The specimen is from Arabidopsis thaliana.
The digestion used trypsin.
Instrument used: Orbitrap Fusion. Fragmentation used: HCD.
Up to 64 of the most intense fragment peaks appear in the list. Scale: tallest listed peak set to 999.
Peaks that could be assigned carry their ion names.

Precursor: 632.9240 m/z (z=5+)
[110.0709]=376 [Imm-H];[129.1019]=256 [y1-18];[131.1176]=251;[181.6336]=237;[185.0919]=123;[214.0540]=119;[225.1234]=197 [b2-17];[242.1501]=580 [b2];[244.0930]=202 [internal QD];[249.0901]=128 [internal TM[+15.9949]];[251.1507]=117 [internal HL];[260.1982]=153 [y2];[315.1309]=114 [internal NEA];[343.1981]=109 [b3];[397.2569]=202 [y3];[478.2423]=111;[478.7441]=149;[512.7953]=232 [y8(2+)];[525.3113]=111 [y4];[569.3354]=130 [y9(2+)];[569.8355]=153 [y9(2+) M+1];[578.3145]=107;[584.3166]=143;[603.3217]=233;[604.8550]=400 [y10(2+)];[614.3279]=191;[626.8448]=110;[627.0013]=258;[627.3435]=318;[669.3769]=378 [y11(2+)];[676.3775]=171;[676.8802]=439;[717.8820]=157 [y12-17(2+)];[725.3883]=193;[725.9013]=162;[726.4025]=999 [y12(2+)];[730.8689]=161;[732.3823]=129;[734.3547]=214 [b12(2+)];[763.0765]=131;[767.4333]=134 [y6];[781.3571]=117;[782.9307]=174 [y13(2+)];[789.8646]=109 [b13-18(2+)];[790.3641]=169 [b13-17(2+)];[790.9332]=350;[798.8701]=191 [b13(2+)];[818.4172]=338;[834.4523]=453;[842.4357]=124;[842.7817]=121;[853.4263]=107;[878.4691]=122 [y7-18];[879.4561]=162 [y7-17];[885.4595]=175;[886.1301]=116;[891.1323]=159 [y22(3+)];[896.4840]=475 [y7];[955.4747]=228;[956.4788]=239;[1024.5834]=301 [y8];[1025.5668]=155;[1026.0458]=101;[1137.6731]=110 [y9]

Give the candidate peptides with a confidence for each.
LQTM[+15.9949]EQQVHLQDELNEALKEEIQHLK
Confidence in the match: 0.99

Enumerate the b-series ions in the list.
b2, b3, b12 and b13.

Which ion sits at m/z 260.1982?
It is y2 at m/z 260.1982: the last 2 residues (LK), charge 1+.

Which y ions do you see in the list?
y2, y3, y4, y6, y7, y8, y9, y10, y11, y12, y13 and y22.